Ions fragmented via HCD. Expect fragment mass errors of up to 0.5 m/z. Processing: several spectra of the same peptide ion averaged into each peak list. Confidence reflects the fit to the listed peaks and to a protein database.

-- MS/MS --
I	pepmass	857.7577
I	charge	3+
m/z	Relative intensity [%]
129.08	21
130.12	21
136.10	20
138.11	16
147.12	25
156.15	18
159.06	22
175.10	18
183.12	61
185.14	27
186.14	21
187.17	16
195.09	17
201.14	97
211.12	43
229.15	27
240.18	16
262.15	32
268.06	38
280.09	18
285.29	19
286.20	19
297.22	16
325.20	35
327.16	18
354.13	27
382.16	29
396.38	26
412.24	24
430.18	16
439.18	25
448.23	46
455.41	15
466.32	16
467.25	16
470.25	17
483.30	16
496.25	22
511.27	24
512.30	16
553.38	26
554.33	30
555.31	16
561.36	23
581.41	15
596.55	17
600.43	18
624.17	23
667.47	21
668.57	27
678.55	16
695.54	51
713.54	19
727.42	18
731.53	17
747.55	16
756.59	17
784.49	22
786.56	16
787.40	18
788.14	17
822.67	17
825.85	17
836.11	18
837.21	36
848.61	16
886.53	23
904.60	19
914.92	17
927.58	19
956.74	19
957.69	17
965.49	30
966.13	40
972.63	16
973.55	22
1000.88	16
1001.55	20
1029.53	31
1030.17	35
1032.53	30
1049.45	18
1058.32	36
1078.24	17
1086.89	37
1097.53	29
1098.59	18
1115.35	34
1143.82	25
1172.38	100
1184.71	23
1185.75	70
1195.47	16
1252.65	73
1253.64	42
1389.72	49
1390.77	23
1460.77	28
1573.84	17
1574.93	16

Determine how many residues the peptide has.
27 amino acid residues.

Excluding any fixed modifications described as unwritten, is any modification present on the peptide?
No reportable modification.

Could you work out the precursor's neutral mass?
The calculation (m/z − 1.00728) × 3 returns 2570.251 Da.

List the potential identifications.
EVGGGGGGAGTVVLAHGYGANQTLWDK - 0.99

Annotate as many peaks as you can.
147.12 is y1, 262.15 is y2, 448.23 is y3, 561.36 is y4, 904.60 is y7, 1032.53 is y9, 1195.47 is y10, 1252.65 is y11, 1389.72 is y12, 695.54 is y12^2, 1460.77 is y13, 1573.84 is y14, 787.40 is y14^2, 837.21 is y15^2, 965.49 is y18^2, 1000.88 is y19^2, 1029.53 is y20^2, 1058.32 is y21^2, 1086.89 is y22^2, 1115.35 is y23^2, 1143.82 is y24^2, 1172.38 is y25^2, 229.15 is b2, 129.08 is y1-H2O, 430.18 is y3-H2O, 211.12 is b2-H2O, 325.20 is b4-H2O, 382.16 is b5-H2O, 439.18 is b6-H2O, 496.25 is b7-H2O, 201.14 is a2, 886.53 is y16^2 or y7-H2O, 136.10 is imm Y, 159.06 is imm W, 1253.64 is y11 M+1, 1390.77 is y12 M+1, 1574.93 is y14 M+1

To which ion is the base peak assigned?
The m/z 1172.38 peak is y25^2, meaning the last 25 residues (GGGGGGAGTVVLAHGYGANQTLWDK), charge 2+.